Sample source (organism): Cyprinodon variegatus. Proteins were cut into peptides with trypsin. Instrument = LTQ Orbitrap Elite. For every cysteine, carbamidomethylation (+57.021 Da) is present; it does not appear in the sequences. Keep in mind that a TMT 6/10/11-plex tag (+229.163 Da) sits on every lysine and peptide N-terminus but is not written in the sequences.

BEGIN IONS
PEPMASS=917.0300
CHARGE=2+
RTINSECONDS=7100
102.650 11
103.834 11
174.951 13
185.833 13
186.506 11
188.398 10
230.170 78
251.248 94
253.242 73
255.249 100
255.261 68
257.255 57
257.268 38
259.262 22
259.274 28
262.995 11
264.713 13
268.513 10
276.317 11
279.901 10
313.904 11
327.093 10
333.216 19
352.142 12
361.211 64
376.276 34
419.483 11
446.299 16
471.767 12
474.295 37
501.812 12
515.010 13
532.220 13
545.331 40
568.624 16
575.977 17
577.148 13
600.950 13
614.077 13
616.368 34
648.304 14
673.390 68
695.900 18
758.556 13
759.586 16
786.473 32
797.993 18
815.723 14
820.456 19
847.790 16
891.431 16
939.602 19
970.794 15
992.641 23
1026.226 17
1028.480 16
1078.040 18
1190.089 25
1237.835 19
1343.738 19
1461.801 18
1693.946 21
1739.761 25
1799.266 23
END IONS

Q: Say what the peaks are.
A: 376.28 is y_1, 820.46 is y_5, 361.21 is b_1, 474.30 is b_2, 545.33 is b_3, 616.37 is b_4, 673.39 is b_5, 786.47 is b_6, 333.22 is a_1, 446.30 is a_2, 230.17 is whole tag

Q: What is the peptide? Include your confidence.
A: MLAAGIVQCNAVK, probability 0.99

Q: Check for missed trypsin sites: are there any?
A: None present.